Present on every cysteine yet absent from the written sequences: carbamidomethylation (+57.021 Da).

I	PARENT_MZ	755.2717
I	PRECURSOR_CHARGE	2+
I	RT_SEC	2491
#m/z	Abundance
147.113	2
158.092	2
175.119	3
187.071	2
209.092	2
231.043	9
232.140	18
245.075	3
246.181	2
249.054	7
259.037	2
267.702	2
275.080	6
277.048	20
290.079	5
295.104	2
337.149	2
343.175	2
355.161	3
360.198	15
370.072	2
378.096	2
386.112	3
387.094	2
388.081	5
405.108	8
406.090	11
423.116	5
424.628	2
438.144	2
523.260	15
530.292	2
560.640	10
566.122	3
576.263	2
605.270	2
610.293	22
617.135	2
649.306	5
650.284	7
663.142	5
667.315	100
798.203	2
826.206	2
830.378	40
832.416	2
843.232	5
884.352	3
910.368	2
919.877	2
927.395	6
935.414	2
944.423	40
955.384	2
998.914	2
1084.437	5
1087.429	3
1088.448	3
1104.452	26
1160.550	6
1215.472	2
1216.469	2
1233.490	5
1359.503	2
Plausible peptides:
- CDECNYGSYQGR with an M+1 precursor: 90%
Modifications: only the fixed ones
Formula: C59H85N19O24S2
Intensity explained: 69%
Source protein: PHD finger-like domain-containing protein 5A (PHF5A, Q7RTV0)
Protein's organism: Homo sapiens
Neutral mass: 1508.529 Da (M+1 peak)
Order taken from the database: C1-D2
Annotation: [(667.315, "y6"), (830.378, "y7"), (944.423, "y8"), (1104.452, "y9"), (610.293, "y5"), (232.140, "y2"), (523.260, "y4"), (360.198, "y3"), (405.108, "b3"), (650.284, "y6-NH3"), (275.080, "internal CN"), (927.395, "y8-NH3"), (1233.490, "y10"), (290.079, "internal EC"), (649.306, "y6-H2O"), (1087.429, "y9-NH3"), (175.119, "y1"), (245.075, "internal DE"), (1216.469, "y10-NH3"), (1215.472, "y10-H2O"), (438.144, "internal CNY"), (158.092, "y1-NH3"), (343.175, "y3-NH3"), (387.094, "b3-H2O")]

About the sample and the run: Origin (species): Homo sapiens. Conditions of this sample: strain: NB4; material: cells; medium: RPMI-1640; method: label-free nanoLC-MS/MS, Q Exactive, Top10 HCD. Precursors were fragmented using HCD.